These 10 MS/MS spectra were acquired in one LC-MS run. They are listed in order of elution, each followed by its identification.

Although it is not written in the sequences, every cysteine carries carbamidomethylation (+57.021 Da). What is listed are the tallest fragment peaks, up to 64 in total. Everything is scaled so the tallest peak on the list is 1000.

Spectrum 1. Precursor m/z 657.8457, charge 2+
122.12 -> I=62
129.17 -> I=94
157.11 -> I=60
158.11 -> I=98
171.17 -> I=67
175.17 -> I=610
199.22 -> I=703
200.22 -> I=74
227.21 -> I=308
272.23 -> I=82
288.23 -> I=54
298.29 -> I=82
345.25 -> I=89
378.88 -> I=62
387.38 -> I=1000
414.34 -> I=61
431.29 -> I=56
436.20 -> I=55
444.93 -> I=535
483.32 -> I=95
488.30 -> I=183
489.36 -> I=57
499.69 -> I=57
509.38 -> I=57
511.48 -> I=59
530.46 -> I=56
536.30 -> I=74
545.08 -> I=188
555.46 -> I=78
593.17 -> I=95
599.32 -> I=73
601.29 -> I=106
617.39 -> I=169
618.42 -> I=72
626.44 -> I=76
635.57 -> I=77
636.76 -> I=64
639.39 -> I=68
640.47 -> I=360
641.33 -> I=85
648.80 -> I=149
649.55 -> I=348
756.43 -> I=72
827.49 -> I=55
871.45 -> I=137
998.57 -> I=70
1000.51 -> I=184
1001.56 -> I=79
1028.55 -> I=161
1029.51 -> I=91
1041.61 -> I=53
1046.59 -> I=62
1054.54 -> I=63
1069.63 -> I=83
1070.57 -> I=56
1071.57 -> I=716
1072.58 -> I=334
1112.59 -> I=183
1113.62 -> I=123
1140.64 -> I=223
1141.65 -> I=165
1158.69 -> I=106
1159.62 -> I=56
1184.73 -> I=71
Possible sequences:
1. LIAEDREGNAAR (0.99)
Calculated monoisotopic mass: 1313.6688 Da; Precursor neutral mass: 1313.677 Da
Peak labels:
175.17  y1
431.29  y4
488.30  y5
617.39  y6
387.38  y7(2+)
444.93  y8(2+)
509.38  y9(2+)
545.08  y10(2+)
601.29  y11(2+)
227.21  b2
298.29  b3
827.49  b7
998.57  b9
1069.63  b10
1140.64  b11
157.11  y1-18
158.11  y1-17
599.32  y6-18
756.43  y7-17
871.45  y8-17
1000.51  y9-17
1071.57  y10-17
199.22  a2
1041.61  a10
1112.59  a11
648.80  prec-18(2+)
489.36  y5 M+1
618.42  y6 M+1
1001.56  y9-17 M+1
1072.58  y10-17 M+1
1141.65  b11 M+1

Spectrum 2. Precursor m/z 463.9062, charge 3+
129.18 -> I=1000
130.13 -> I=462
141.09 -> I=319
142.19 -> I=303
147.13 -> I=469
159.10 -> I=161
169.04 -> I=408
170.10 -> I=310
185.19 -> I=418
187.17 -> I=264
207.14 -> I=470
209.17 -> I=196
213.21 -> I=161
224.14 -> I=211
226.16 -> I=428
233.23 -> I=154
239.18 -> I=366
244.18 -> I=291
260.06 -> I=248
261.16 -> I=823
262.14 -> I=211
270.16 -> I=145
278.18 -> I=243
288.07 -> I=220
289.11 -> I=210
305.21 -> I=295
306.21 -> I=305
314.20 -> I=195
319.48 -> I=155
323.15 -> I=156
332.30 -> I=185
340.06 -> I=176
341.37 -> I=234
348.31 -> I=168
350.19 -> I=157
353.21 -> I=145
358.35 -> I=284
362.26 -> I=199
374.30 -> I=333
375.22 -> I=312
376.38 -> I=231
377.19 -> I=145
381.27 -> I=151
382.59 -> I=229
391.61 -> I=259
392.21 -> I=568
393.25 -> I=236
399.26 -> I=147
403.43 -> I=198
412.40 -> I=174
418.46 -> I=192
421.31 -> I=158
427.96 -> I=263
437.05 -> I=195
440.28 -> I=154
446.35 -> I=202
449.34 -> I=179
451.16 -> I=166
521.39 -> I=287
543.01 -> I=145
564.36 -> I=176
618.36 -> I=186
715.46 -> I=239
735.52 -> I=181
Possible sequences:
1. EGTETHTLFLNK (0.99)
Calculated monoisotopic mass: 1388.6936 Da; Species: Trypanosoma brucei; Precursor neutral mass: 1388.697 Da
Peak labels:
147.13  y1
261.16  y2
374.30  y3
521.39  y4
735.52  y6
437.05  y7(2+)
187.17  b2
288.07  b3
129.18  y1-18
244.18  y2-17
270.16  b3-18
159.10  a2

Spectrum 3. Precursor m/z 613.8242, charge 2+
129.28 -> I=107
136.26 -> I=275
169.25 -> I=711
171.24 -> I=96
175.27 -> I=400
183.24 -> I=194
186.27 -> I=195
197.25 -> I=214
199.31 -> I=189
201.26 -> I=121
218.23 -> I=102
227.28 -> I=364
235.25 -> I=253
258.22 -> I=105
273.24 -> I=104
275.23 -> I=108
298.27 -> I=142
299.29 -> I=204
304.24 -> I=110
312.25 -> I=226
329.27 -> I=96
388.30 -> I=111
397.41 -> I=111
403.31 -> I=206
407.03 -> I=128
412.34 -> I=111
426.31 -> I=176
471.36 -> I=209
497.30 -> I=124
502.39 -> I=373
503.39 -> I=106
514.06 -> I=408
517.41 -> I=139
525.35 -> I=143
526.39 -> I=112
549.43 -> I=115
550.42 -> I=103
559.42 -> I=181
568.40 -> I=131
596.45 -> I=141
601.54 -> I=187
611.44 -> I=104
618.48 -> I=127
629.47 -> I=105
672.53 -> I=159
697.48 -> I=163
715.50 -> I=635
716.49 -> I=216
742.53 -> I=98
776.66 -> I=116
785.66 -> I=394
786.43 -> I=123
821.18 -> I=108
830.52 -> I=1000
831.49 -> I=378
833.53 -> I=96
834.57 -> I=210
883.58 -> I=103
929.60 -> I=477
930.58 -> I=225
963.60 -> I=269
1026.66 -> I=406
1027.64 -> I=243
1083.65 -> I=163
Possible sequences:
1. [Acetyl]-SAPVDNVVVER (0.99)
Calculated monoisotopic mass: 1225.6303 Da; Precursor neutral mass: 1225.634 Da
Peak labels:
175.27  y1
304.24  y2
403.31  y3
502.39  y4
601.54  y5
715.50  y6
830.52  y7
929.60  y8
1026.66  y9
514.06  y9(2+)
549.43  y10(2+)
201.26  b2
298.27  b3
397.41  b4
183.24  b2-18
697.48  y6-18 or a7
503.39  y4 M+1
716.49  y6 M+1
831.49  y7 M+1
930.58  y8 M+1
1027.64  y9 M+1

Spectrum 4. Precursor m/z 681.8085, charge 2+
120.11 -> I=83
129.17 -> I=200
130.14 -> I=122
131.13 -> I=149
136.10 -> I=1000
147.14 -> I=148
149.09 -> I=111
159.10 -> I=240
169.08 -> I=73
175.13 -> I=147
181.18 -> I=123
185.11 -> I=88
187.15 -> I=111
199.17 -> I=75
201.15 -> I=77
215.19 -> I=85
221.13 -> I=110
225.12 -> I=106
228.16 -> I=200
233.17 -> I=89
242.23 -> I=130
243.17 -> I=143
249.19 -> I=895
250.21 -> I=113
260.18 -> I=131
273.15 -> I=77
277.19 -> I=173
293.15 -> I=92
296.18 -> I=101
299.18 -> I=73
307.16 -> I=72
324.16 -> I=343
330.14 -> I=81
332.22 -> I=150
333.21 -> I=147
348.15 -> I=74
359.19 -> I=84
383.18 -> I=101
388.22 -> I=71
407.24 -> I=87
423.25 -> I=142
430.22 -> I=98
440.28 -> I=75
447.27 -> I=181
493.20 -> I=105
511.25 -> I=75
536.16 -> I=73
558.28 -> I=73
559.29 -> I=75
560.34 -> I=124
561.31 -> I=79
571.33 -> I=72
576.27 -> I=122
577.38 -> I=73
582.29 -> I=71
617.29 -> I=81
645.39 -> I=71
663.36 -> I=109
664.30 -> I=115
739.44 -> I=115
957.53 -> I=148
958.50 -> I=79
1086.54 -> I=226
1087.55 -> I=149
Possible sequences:
1. YIESMYENWK (0.99)
Calculated monoisotopic mass: 1361.5962 Da; Species: Trypanosoma brucei; Precursor neutral mass: 1361.602 Da
Peak labels:
147.14  y1
333.21  y2
447.27  y3
576.27  y4
739.44  y5
957.53  y7
1086.54  y8
277.19  b2
493.20  b4
129.17  y1-18
430.22  y3-17
558.28  y4-18
559.29  y4-17
388.22  b3-18
249.19  a2
159.10  imm(W)
958.50  y7 M+1
1087.55  y8 M+1

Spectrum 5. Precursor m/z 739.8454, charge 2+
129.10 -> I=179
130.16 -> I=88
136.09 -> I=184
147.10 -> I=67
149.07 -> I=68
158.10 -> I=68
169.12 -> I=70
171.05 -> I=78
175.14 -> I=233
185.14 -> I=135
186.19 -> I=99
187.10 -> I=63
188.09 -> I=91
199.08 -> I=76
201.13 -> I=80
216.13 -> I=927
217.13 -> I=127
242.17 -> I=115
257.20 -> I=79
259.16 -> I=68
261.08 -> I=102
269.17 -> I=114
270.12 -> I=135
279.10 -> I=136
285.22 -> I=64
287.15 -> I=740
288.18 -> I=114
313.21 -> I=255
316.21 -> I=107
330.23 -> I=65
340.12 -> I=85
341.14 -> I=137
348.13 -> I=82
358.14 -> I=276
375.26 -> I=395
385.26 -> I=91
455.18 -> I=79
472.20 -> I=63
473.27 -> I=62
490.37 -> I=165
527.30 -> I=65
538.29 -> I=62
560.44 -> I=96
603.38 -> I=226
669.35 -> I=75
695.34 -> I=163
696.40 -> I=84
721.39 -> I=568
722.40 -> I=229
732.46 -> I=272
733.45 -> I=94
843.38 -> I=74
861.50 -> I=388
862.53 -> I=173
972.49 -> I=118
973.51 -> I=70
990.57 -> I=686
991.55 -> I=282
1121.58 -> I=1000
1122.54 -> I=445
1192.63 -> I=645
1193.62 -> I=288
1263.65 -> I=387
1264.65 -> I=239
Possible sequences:
1. TNAAMEEELDSLR (0.99)
Calculated monoisotopic mass: 1477.6719 Da; Species: Trypanosoma brucei; Precursor neutral mass: 1477.676 Da
Peak labels:
175.14  y1
375.26  y3
490.37  y4
603.38  y5
732.46  y6
861.50  y7
990.57  y8
1121.58  y9
1192.63  y10
1263.65  y11
216.13  b2
287.15  b3
358.14  b4
158.10  y1-17
843.38  y7-18
199.08  b2-17
269.17  b3-18
270.12  b3-17
340.12  b4-18
341.14  b4-17
472.20  b5-17
188.09  a2
259.16  a3
330.23  a4
972.49  b9-17 or y8-18
733.45  y6 M+1
862.53  y7 M+1
991.55  y8 M+1
1122.54  y9 M+1
1193.62  y10 M+1
1264.65  y11 M+1

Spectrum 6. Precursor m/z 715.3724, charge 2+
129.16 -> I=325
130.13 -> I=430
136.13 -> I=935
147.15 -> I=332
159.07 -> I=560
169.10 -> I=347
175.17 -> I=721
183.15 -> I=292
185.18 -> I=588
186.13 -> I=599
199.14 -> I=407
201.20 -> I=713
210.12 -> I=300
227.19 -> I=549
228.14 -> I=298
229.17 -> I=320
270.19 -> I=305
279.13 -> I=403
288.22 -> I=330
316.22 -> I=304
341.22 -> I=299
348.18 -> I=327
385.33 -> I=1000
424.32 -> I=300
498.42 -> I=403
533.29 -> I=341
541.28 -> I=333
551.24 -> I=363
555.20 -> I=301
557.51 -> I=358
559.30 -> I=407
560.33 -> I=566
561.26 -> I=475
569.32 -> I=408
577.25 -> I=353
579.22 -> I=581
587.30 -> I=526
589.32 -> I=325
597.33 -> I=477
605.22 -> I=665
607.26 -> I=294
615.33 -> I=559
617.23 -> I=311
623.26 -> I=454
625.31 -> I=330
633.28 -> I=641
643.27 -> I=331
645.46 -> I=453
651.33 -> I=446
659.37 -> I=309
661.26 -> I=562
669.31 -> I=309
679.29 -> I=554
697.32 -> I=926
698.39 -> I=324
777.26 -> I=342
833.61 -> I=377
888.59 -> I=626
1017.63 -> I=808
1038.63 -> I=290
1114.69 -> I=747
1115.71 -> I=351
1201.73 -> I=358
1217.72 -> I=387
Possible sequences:
1. EVSPENEFLPLR (0.99)
Calculated monoisotopic mass: 1428.7249 Da; Species: Trypanosoma brucei; Precursor neutral mass: 1428.730 Da
Peak labels:
175.17  y1
385.33  y3
498.42  y4
645.46  y5
888.59  y7
1017.63  y8
1114.69  y9
1201.73  y10
229.17  b2
316.22  b3
201.20  a2
288.22  a3 or y2
1115.71  y9 M+1

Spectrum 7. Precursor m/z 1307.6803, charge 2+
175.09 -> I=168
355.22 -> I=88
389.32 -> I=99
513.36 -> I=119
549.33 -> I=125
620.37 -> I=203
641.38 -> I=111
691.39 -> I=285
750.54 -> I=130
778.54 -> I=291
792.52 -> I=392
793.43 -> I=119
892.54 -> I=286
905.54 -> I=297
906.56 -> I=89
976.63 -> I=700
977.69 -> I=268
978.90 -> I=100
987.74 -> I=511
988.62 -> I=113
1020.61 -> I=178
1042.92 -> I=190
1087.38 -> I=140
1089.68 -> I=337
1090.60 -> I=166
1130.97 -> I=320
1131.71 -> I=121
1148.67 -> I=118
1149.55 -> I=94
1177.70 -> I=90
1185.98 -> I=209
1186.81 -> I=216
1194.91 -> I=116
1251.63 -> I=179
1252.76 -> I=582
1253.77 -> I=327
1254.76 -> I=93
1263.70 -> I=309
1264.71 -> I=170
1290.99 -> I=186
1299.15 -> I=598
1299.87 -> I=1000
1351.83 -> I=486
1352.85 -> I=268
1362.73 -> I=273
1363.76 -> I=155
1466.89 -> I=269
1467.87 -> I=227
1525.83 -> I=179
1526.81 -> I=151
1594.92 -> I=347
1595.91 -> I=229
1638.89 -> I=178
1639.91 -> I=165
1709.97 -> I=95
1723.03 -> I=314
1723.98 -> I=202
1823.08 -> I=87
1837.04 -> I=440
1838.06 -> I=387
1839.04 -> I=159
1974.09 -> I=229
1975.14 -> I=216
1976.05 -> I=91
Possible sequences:
1. ILQSAQHNQQDVYIALTAACTLR (0.99)
Calculated monoisotopic mass: 2613.3333 Da; Species: Trypanosoma brucei; Precursor neutral mass: 2613.346 Da
Peak labels:
175.09  y1
389.32  y3
549.33  y4
620.37  y5
691.39  y6
792.52  y7
905.54  y8
976.63  y9
1089.68  y10
1252.76  y11
1351.83  y12
1466.89  y13
1594.92  y14
1723.03  y15
1837.04  y16
1974.09  y17
987.74  y17(2+)
1087.38  y19(2+)
1130.97  y20(2+)
1194.91  y21(2+)
355.22  b3
513.36  b5
641.38  b6
778.54  b7
892.54  b8
1020.61  b9
1148.67  b10
1263.70  b11
1362.73  b12
1525.83  b13
1638.89  b14
1709.97  b15
1823.08  b16
1131.71  b10-17
750.54  a7
1299.15  prec-18(2+)
793.43  y7 M+1
906.56  y8 M+1
977.69  y9 M+1
1090.60  y10 M+1
1149.55  b10 M+1
1253.77  y11 M+1
1264.71  b11 M+1
1352.85  y12 M+1
1363.76  b12 M+1
1467.87  y13 M+1
1526.81  b13 M+1
1595.91  y14 M+1
1639.91  b14 M+1
1723.98  y15 M+1
1838.06  y16 M+1
1975.14  y17 M+1

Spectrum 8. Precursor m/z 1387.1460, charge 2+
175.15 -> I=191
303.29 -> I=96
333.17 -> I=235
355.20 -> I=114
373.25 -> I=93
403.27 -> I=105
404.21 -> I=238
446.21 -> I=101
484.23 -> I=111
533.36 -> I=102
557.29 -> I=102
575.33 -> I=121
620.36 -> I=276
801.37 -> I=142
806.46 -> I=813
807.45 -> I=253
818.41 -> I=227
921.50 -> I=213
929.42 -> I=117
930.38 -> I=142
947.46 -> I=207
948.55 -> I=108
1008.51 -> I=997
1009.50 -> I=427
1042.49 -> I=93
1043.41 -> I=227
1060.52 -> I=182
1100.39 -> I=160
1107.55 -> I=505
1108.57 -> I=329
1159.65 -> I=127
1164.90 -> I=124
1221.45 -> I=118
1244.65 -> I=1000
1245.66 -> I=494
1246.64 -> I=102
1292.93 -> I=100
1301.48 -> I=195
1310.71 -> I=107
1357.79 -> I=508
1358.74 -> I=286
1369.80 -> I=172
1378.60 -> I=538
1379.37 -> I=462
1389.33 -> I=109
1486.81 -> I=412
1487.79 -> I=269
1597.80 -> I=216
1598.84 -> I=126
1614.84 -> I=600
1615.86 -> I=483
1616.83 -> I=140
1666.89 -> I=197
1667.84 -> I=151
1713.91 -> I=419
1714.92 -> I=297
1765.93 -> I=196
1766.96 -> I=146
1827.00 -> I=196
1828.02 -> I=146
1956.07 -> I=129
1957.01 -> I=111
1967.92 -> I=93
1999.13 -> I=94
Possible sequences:
1. TACLENEELVQELHVSDWSETQR (0.99)
Calculated monoisotopic mass: 2772.2661 Da; Species: Trypanosoma brucei; Precursor neutral mass: 2772.277 Da
Peak labels:
175.15  y1
303.29  y2
404.21  y3
533.36  y4
620.36  y5
806.46  y6
921.50  y7
1008.51  y8
1107.55  y9
1244.65  y10
1357.79  y11
1486.81  y12
1614.84  y13
1713.91  y14
1827.00  y15
1956.07  y16
1100.39  y18(2+)
1164.90  y19(2+)
1221.45  y20(2+)
1301.48  y21(2+)
333.17  b3
446.21  b4
575.33  b5
818.41  b7
947.46  b8
1060.52  b9
1159.65  b10
1666.89  b14
1765.93  b15
1967.92  b17
1597.80  y13-17
557.29  b5-18
801.37  b7-17
929.42  b8-18
930.38  b8-17
1042.49  b9-18
1043.41  b9-17 or y17(2+)
1378.60  prec-18(2+)
807.45  y6 M+1
948.55  b8 M+1
1009.50  y8 M+1
1108.57  y9 M+1
1245.66  y10 M+1
1358.74  y11 M+1
1487.79  y12 M+1
1598.84  y13-17 M+1
1615.86  y13 M+1
1667.84  b14 M+1
1714.92  y14 M+1
1766.96  b15 M+1
1828.02  y15 M+1
1957.01  y16 M+1

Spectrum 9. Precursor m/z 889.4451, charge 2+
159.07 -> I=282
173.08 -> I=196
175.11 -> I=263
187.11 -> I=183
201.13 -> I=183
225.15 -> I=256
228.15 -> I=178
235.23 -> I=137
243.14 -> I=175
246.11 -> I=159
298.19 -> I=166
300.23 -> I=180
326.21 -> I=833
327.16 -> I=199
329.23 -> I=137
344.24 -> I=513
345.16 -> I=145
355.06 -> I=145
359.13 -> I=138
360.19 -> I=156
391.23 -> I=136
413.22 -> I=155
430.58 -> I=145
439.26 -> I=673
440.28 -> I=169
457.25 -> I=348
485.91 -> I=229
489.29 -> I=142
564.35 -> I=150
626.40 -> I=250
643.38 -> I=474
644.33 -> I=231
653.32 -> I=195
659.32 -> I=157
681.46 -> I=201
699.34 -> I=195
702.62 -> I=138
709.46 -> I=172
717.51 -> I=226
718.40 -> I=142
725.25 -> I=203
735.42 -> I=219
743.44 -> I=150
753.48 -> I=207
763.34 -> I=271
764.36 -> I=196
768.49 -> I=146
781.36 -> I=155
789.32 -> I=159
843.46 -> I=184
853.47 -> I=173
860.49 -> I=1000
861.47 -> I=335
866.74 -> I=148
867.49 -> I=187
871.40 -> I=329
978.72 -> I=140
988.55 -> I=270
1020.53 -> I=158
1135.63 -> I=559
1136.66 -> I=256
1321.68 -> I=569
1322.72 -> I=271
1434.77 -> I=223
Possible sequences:
1. [Acetyl]-SLTLWFQPHHENAR (0.99)
Calculated monoisotopic mass: 1776.8696 Da; Precursor neutral mass: 1776.876 Da
Peak labels:
175.11  y1
246.11  y2
360.19  y3
489.29  y4
626.40  y5
763.34  y6
860.49  y7
988.55  y8
1135.63  y9
1321.68  y10
1434.77  y11
768.49  y12(2+)
243.14  b2
344.24  b3
457.25  b4
643.38  b5
228.15  y2-18
843.46  y7-17
225.15  b2-18
326.21  b3-18
439.26  b4-18
159.07  imm(W)
440.28  b4-18 M+1
644.33  b5 M+1
861.47  y7 M+1
1136.66  y9 M+1
1322.72  y10 M+1

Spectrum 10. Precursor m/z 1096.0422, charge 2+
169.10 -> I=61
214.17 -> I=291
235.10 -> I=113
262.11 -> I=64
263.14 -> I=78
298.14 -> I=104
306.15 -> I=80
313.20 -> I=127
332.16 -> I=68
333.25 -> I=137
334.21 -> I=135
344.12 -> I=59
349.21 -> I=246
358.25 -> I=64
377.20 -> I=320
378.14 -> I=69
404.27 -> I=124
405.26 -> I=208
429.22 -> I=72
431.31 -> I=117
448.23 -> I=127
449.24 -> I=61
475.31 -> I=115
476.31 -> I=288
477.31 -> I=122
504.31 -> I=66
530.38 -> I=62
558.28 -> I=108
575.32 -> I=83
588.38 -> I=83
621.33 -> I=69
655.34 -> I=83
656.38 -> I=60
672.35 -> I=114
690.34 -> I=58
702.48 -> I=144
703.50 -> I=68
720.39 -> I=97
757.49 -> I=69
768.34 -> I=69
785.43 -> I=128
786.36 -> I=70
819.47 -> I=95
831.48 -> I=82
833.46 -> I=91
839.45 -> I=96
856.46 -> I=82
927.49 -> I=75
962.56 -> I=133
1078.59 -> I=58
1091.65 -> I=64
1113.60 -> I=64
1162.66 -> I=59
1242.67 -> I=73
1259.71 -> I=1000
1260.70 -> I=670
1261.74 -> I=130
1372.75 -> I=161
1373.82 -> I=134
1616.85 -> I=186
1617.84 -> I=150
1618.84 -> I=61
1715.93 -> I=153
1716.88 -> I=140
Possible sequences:
1. AAAYVVDELPAEMENLAAADK (0.99)
Calculated monoisotopic mass: 2190.0515 Da; Species: Trypanosoma brucei; Precursor neutral mass: 2190.070 Da
Peak labels:
262.11  y2
333.25  y3
404.27  y4
475.31  y5
588.38  y6
702.48  y7
831.48  y8
962.56  y9
1091.65  y10
1162.66  y11
1259.71  y12
1372.75  y13
1616.85  y15
1715.93  y16
214.17  b3
377.20  b4
476.31  b5
575.32  b6
690.34  b7
819.47  b8
1716.88  b16
1242.67  y12-17
621.33  y12-18(2+)
672.35  b7-18
349.21  a4
448.23  a5
378.14  b4 M+1
477.31  b5 M+1
703.50  y7 M+1
1260.70  y12 M+1
1373.82  y13 M+1
1617.84  y15 M+1

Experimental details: Species of origin: Trypanosoma brucei. The study asks how the organizer protein RESC14 shapes protein interactions within the RNA editing substrate binding complex in Trypanosoma brucei mitochondria. RESC6 and RESC8 were TurboID-tagged in a RESC14 RNAi background, biotinylated mitochondrial proteins were pulled down with streptavidin, and the parental 29-13 cells served as the negative control. Experimental condition: strain: procyclic form 29-13; material: mitochondrial extract; extract: streptavidin pulldown of biotinylated proteins; genotype: RESC8-TurboID, RESC14 RNAi. Proteolysis was carried out with trypsin. How were the spectra acquired? On Orbitrap Fusion Lumos, using HCD. The fragment scans are low resolution (about ±0.5 m/z).